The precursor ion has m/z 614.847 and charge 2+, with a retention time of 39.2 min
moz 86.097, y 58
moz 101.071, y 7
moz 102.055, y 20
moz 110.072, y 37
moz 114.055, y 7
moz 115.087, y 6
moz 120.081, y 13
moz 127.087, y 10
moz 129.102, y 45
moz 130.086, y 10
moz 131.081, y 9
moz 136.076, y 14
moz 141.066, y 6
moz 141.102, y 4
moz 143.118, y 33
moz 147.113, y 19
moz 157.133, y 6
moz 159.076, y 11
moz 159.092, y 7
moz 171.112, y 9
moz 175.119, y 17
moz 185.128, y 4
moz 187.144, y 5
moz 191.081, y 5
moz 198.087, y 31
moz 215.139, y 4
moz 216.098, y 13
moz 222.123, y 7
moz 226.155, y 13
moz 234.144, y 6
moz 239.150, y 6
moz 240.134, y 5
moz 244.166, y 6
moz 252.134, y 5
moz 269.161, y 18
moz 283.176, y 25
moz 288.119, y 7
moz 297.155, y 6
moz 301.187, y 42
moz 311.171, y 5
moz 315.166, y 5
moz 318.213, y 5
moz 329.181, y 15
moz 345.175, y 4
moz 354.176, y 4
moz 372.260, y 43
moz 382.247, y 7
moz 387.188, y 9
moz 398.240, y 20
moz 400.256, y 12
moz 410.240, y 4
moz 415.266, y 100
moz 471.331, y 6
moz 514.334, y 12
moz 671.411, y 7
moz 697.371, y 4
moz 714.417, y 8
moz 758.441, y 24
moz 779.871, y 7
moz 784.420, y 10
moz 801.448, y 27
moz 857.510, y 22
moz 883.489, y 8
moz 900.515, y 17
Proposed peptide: GTGIVSAEVPK[Carbamyl]K (highly likely)
PTMs: carbamylation on K11
Formula: C53H93N15O18
Theoretical neutral mass: 1227.6823 Da
Explained intensity: 60%
Cleavages seen: 9 of 11
Precursor neutral mass: 1227.679 Da
Residues the ladder does not order: G1-T2, A7-E8
Labelled peaks: 147.113 [y1], 318.213 [y2], 415.266 [y3], 514.334 [y4], 714.417 [y6], 801.448 [y7], 900.515 [y8], 159.076 [b2], 216.098 [b3], 329.181 [b4], 129.102 [y1-H2O], 130.086 [y1-NH3], 301.187 [y2-NH3], 398.240 [y3-NH3], 784.420 [y7-NH3], 883.489 [y8-NH3], 141.066 [b2-H2O], 198.087 [b3-H2O], 311.171 [b4-H2O], 410.240 [b5-H2O], 131.081 [a2], 143.118 [internal GI-CO], 171.112 [internal GI], 269.161 [internal PK[Carbamyl]], 288.119 [internal SAE], 387.188 [internal VSAE], 86.097 [immonium L/I], 102.055 [immonium E]

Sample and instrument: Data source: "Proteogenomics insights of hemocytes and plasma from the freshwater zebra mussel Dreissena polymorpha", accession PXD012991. The sample is from Dreissena polymorpha. The sample was digested using trypsin. Analysis was carried out on Q Exactive.